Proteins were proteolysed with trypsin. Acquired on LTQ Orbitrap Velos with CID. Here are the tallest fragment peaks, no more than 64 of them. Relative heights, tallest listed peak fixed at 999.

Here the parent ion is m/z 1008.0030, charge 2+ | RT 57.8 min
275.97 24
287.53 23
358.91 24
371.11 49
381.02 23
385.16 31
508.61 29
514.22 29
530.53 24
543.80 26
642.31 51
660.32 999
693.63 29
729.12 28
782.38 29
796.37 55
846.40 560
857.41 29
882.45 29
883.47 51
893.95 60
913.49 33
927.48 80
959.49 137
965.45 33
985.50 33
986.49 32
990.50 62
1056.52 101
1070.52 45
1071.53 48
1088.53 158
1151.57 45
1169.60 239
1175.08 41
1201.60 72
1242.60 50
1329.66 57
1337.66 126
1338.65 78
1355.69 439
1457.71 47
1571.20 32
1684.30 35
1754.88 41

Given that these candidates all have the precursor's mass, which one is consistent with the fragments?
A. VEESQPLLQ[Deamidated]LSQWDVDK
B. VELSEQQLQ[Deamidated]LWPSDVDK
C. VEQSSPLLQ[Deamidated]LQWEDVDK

It's B: VELSEQQLQ[Deamidated]LWPSDVDK. Per candidate, the matched b and y ions number 2 for A, 12 for B and 1 for C.

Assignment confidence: confident, 99%
Annotated peaks:
660.32: y6+
846.40: y7+
959.49: y8+
1088.53: y9+
1201.60: y10+
1329.66: y11+
1457.71: y12+
893.95: y15++
927.48: b8+
1056.52: b9+
1169.60: b10+
1355.69: b11+
642.31: y6-H2O+
1070.52: y9-H2O+
1337.66: b11-H2O+
1338.65: b11-NH3+
514.22: int PSDVD
1071.53: y9-H2O+ iso1